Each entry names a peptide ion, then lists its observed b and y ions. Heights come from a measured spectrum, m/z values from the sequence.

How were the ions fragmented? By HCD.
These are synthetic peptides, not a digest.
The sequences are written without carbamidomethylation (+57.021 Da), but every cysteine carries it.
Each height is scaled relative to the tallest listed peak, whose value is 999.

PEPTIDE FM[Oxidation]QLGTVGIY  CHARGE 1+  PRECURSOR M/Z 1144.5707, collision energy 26
peak 295.111 I=222 = b2,
peak 352.187 I=37 = y3,
peak 423.170 I=740 = b3,
peak 451.255 I=37 = y4,
peak 536.254 I=684 = b4,
peak 593.275 I=314 = b5,
peak 609.324 I=111 = y6,
peak 694.323 I=555 = b6,
peak 722.408 I=222 = y7,
peak 793.391 I=999 = b7,
peak 850.413 I=537 = b8,
peak 963.497 I=740 = b9

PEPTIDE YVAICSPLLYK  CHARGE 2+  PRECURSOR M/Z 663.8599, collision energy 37
peak 147.113 I=130 = y1,
peak 263.139 I=999 = b2,
peak 310.176 I=240 = y2,
peak 334.176 I=400 = b3,
peak 423.260 I=210 = y3,
peak 447.260 I=20 = b4,
peak 536.344 I=30 = y4,
peak 633.397 I=480 = y5,
peak 720.429 I=230 = y6,
peak 880.460 I=380 = y7,
peak 993.544 I=120 = y8,
peak 1064.581 I=300 = y9,
peak 1163.649 I=20 = y10

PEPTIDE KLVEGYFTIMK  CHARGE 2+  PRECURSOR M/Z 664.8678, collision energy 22
peak 147.113 I=208 = y1,
peak 242.186 I=271 = b2,
peak 278.153 I=354 = y2,
peak 341.255 I=239 = b3,
peak 391.237 I=42 = y3,
peak 470.297 I=187 = b4,
peak 492.285 I=31 = y4,
peak 600.820 I=42 = y10^2,
peak 690.382 I=83 = b6,
peak 802.417 I=42 = y6,
peak 837.451 I=42 = b7,
peak 859.438 I=437 = y7,
peak 938.498 I=114 = b8,
peak 988.481 I=541 = y8,
peak 1051.582 I=333 = b9,
peak 1087.549 I=999 = y9,
peak 1182.623 I=239 = b10,
peak 1200.633 I=635 = y10

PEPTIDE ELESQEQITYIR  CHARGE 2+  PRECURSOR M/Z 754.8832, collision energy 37
peak 175.119 I=739 = y1,
peak 243.134 I=490 = b2,
peak 288.203 I=290 = y2,
peak 372.177 I=70 = b3,
peak 451.266 I=470 = y3,
peak 459.209 I=30 = b4,
peak 552.314 I=999 = y4,
peak 587.267 I=20 = b5,
peak 665.398 I=629 = y5,
peak 716.310 I=20 = b6,
peak 793.457 I=739 = y6,
peak 922.499 I=869 = y7,
peak 957.452 I=10 = b8,
peak 1050.558 I=330 = y8,
peak 1137.590 I=839 = y9,
peak 1266.632 I=400 = y10,
peak 1379.717 I=20 = y11

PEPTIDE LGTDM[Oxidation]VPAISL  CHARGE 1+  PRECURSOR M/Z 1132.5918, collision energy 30
peak 219.134 I=73 = y2,
peak 332.218 I=134 = y3,
peak 387.187 I=73 = b4,
peak 500.308 I=999 = y5,
peak 534.223 I=305 = b5,
peak 599.376 I=110 = y6,
peak 633.291 I=512 = b6,
peak 801.381 I=207 = b8,
peak 914.465 I=122 = b9